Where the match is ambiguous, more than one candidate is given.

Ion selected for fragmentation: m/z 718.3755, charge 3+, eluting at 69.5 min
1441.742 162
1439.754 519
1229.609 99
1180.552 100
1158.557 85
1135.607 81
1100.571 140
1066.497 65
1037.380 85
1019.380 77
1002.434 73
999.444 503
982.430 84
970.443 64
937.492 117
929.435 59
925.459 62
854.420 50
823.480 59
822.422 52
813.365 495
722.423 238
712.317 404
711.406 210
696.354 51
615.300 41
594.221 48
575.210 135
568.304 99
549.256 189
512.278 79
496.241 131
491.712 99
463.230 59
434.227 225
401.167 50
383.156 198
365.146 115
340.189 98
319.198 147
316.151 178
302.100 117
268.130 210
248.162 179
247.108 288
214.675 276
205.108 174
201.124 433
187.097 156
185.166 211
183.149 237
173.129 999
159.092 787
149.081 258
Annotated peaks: y4 512.278; y6 722.423; y7 823.480; y8 937.492; y9 1100.571; y10 1229.609; y10++ 615.300; y12 1439.754; b2 201.124; b3 316.151; b5-H2O 496.241; b7-H2O 696.354; a2 173.129; int(PIE) 340.189; int(DPTS) 401.167; int(PIHD) 463.230
Match: SLDPTSIPIEYNTPIHDIK, very strong
Calculated mass: 2152.1052 Da; Bond coverage: 9 of 18; Protein match: Leucine aminopeptidase (LAP, Q8IL11); Location: 93-111; Protein's organism: Plasmodium falciparum; Measured neutral mass: 2152.105 Da; Cleavage: one end was not made by the enzyme

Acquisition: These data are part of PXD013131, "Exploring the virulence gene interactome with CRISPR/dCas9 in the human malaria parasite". The sample was obtained from Plasmodium falciparum 3D7. Sample conditions: strain: 3D7. Proteins were subjected to digestion with trypsin. The instrument in this experiment was Q Exactive HF-X; ions were fragmented by HCD.